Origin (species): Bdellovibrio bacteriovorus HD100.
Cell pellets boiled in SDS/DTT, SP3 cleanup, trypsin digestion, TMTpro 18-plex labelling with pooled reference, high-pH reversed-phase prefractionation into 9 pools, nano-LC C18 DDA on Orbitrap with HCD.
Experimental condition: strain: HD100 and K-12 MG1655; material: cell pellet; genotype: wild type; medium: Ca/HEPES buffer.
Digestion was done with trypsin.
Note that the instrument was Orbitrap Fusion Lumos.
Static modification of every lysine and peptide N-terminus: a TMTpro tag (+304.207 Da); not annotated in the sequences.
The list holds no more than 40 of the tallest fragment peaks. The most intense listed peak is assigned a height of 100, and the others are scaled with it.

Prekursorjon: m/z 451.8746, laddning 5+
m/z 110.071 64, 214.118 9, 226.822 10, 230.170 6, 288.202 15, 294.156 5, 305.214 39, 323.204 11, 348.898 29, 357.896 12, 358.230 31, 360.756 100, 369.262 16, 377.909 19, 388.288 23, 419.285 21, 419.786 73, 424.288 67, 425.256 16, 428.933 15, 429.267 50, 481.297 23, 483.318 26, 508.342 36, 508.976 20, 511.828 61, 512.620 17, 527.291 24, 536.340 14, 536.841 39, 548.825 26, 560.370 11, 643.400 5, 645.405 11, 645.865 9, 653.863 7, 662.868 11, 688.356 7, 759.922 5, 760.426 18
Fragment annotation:
110.071 H immonium
305.214 tag ion
360.756 y3++
369.262 b1++
425.256 b6+++
483.318 b3++
511.828 b4++
512.620 b8+++
548.825 y6++
645.865 y8++
759.922 y10++
Ranking:
1) KVEGHNFDIRK | 0.95
Modifications: only the fixed ones; Elemental formula: C83[13C]21H170N22[15N]6O26; Backbone bonds with an ion: 6 of 10; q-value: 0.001; Organism: Bdellovibrio bacteriovorus; Measured neutral mass: 2254.337 Da